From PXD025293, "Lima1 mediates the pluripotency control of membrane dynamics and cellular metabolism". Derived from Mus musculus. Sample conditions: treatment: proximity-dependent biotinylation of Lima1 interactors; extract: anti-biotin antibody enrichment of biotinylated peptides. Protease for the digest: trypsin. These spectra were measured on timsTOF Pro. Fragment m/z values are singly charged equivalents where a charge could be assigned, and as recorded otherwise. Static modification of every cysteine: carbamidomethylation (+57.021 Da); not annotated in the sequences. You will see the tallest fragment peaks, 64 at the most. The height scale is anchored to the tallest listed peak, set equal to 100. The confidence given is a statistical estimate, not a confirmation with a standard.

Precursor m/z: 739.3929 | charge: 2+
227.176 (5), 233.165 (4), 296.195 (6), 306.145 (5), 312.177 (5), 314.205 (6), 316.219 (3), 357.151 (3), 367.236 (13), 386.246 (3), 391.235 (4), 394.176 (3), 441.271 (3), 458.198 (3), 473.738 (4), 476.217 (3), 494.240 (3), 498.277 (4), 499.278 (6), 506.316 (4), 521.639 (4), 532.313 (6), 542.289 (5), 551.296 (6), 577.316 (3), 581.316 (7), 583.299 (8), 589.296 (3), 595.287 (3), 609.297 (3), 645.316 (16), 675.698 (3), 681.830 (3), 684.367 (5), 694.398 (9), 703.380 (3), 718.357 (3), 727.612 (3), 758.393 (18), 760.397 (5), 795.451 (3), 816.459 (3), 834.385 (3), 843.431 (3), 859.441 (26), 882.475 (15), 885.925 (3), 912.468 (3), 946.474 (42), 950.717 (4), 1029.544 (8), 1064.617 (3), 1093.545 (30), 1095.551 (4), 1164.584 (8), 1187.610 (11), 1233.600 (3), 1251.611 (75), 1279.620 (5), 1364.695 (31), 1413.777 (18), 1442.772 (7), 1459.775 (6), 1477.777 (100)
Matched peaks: {"312.177": "y2", "498.277": "y4", "645.316": "y5", "758.393": "y6", "859.441": "y7", "946.474": "y8", "473.738": "y8++", "1093.545": "y9", "1164.584": "y10", "1251.611": "y11", "1364.695": "y12", "227.176": "b2", "314.205": "b3", "532.313": "b5", "581.316": "y5-CH4SO", "694.398": "y6-CH4SO", "882.475": "y8-CH4SO", "1029.544": "y9-CH4SO", "1187.610": "y11-CH4SO", "1233.600": "y11-H2O", "296.195": "b3-H2O", "367.236": "b4-H2O", "1477.777": "prec", "306.145": "int(SAF)"}
Proposed peptides:
* IISAFSTIM[Oxidation]SVHR (prob. 0.99)
Elemental formula: C65H108N18O19S | Mass error: -3.1 ppm | Cleavages seen: 10 of 12 | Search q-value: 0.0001 | Source protein: ATP synthase peripheral stalk subunit OSCP, mitochondrial (Atp5po, Q9DB20) | Neutral mass: 1476.771 Da | Order not fixed by the main ion series: S10-V11, H12-R13